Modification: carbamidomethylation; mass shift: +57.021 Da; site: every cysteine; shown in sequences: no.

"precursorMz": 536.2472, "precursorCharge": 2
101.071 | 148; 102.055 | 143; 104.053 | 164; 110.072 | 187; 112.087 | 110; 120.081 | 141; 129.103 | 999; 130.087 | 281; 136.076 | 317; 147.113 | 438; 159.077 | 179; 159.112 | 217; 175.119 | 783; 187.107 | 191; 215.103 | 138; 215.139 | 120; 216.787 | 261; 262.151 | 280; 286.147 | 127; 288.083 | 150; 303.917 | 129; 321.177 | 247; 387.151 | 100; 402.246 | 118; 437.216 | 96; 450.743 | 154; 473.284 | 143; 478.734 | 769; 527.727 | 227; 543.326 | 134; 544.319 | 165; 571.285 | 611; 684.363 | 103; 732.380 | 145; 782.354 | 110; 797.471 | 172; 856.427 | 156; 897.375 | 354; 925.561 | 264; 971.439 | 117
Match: DAYREFDR (95%)
Calculated mass: 1070.4781 Da; Precursor error: +1.6 ppm; Matched intensity: 31%; Backbone bonds with an ion: 4 of 7; Residues the ladder does not order: A2-E5
Fragment annotation: imm. E = 102.06, imm. R-NH3 = 112.09, imm. F = 120.08, imm. Y = 136.08, a2 = 159.08, y1 = 175.12, y3 = 437.22, y7²⁺ = 478.73, b6 = 782.35, b7 = 897.38

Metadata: Source species: Mus musculus. Experimental condition: genotype: wild type; health: healthy. Peptides were produced with trypsin as the protease. Fragmentation was carried out by HCD, with Q Exactive HF-X as the instrument.